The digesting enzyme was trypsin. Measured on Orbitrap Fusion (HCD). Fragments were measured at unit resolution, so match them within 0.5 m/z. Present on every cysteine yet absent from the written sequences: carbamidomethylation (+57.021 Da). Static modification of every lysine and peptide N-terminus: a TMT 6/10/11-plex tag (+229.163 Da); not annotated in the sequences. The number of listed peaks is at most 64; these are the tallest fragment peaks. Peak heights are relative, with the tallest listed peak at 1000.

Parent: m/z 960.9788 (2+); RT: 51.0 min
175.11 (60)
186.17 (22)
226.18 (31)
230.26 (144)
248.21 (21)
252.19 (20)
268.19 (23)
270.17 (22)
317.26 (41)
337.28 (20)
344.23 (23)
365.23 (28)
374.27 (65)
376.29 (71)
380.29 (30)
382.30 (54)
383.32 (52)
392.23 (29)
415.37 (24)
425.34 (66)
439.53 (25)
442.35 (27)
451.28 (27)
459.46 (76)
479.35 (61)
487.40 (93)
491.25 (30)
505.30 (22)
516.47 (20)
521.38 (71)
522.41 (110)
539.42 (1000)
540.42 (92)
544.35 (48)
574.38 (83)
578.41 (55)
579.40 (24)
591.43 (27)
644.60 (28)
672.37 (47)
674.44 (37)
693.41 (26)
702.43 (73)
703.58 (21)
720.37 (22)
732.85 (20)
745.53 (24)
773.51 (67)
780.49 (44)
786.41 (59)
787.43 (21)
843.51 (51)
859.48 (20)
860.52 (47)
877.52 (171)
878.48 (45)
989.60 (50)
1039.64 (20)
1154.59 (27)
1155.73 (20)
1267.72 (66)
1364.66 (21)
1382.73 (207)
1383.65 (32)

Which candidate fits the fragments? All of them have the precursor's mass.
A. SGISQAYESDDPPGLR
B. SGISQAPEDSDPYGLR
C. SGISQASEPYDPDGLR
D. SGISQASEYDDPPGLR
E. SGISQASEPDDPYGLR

Result: D, SGISQASEYDDPPGLR. Compare the matched b and y ions: 12 for A, 9 for B, 12 for C, 14 for D and 11 for E.

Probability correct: 99%
Annotation:
175.11  y1
270.17  y2-H2O
317.26  b1
374.27  b2
425.34  y4-NH3
442.35  y4
459.46  a3
487.40  b3
521.38  y5-H2O
522.41  y5-NH3
539.42  y5
540.42  y5 M+1
574.38  b4
702.43  b5
703.58  b5 M+1
745.53  a6
773.51  b6
843.51  b7-NH3
860.52  b7
989.60  b8
1267.72  b10
1364.66  b11-H2O
1382.73  b11
1383.65  b11 M+1